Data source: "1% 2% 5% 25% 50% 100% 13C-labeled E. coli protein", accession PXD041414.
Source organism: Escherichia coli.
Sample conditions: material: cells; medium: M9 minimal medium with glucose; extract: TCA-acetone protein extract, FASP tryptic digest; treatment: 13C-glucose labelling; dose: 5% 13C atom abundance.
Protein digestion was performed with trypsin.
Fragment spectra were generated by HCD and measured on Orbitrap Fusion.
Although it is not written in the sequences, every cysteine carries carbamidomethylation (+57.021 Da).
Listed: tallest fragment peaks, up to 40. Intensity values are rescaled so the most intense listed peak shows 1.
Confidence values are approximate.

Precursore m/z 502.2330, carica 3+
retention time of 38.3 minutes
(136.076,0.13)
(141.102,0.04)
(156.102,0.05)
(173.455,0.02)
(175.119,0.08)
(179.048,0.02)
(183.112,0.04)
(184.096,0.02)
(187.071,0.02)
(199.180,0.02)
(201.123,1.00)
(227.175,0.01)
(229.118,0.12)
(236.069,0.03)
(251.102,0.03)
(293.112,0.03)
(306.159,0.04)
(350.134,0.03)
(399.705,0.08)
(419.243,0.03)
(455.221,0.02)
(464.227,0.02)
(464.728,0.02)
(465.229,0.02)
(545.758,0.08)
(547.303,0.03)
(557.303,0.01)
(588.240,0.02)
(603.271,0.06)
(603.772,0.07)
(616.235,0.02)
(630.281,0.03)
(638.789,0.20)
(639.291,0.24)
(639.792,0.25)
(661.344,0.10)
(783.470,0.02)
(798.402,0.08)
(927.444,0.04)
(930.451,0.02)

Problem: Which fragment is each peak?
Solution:
201.12  a2
639.79  y10++ 13C2
639.29  y10++ 13C
638.79  y10++
136.08  imm(Y)
229.12  b2
661.34  y5
798.40  y6
175.12  y1
545.76  y8++
399.71  y6++
603.77  y9++ 13C
603.27  y9++
927.44  y7
306.16  y2
630.28  y10-NH3++
419.24  y3
350.13  internal ADY
293.11  internal YE
547.30  y4
455.22  y7-H2O++
187.07  internal AD
464.73  y7++ 13C
464.23  y7++

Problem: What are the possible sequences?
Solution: {"DIADYEHNQLMR": "99%"}